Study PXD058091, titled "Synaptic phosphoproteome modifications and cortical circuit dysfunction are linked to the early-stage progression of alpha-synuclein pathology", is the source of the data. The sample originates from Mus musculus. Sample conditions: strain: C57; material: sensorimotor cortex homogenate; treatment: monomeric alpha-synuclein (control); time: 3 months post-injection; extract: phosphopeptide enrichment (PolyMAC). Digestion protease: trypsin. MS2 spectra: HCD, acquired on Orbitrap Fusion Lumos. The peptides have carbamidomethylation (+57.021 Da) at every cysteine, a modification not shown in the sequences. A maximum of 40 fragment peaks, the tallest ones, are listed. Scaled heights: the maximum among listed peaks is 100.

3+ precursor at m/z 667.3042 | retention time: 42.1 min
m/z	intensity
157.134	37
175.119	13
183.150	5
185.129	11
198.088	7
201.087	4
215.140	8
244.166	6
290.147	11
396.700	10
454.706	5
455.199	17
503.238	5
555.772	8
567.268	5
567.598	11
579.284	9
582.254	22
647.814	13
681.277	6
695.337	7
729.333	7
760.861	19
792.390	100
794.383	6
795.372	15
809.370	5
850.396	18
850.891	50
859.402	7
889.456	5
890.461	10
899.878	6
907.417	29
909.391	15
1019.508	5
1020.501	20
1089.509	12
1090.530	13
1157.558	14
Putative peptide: ALQS[Phospho]PEHHIDPIYEDR, probability 99%
Modifications: phosphorylation on S4; Chemical formula: C84H127N24O31P; Protein match: Catenin delta-2 (Ctnnd2, O35927); Organism: Mus musculus; Measured neutral mass: 1998.891 Da
Ions assigned:
157.134	a2+
175.119	y1+
185.129	b2+
290.147	y2+
396.700	y6++
503.238	HHID internal
555.772	b10-H3PO4++
579.284	y9++
582.254	y4+
647.814	y10++
695.337	y5+
729.333	PEHHID internal
760.861	y12++
792.390	y6+
795.372	y13-H3PO4++
859.402	y14-H3PO4++
899.878	y14-NH3++
907.417	y7+
1020.501	y8+
1157.558	y9+